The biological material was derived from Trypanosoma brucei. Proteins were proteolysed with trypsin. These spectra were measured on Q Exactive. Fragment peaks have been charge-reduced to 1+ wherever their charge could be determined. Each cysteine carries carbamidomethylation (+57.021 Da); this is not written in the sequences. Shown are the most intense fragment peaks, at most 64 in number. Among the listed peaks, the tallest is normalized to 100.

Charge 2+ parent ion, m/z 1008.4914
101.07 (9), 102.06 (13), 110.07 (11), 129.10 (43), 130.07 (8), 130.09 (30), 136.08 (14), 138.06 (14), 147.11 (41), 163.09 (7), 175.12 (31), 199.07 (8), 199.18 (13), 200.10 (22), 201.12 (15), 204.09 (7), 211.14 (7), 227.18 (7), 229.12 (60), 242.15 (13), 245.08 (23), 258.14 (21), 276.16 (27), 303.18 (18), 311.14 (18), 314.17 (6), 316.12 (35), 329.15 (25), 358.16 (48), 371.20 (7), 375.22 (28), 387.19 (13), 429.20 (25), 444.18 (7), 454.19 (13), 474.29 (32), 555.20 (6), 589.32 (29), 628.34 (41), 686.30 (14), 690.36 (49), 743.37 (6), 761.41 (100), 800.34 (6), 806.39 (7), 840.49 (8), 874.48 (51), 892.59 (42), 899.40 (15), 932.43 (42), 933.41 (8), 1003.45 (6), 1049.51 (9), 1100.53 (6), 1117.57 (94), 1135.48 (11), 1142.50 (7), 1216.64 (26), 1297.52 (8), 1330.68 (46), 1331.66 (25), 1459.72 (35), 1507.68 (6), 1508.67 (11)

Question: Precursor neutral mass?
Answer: Multiplying (m/z − 1.00728) by 2 gives a neutral mass of 2014.968 Da.

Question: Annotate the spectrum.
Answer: 101.07: immonium Q, 102.06: immonium E, 129.10: y1-H2O, 130.09: y1-NH3, 147.11: y1, 200.10: int AQ, 201.12: a2, 229.12: b2, 242.15: int QI, 245.08: int DE, 258.14: y2-H2O, 276.16: y2, 311.14: int EAQ-H2O, 316.12: int DEA, 329.15: int EAQ, 358.16: b3, 375.22: y3, 429.20: b4, 474.29: y4, 589.32: y5, 686.30: b6, 690.36: y6, 761.41: y7, 800.34: b7, 874.48: y8, 899.40: b8, 1100.53: y10-NH3, 1117.57: y10, 1142.50: b10, 1216.64: y11, 1330.68: y12, 1459.72: y13

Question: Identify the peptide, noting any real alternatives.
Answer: LDEAQENVDQIATDVVEK (confident)

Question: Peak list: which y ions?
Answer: y1, y2, y3, y4, y5, y6, y7, y8, y10, y11, y12 and y13.

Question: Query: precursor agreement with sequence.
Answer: Using the theoretical m/z of 1008.4920, one obtains an error of -0.6 ppm.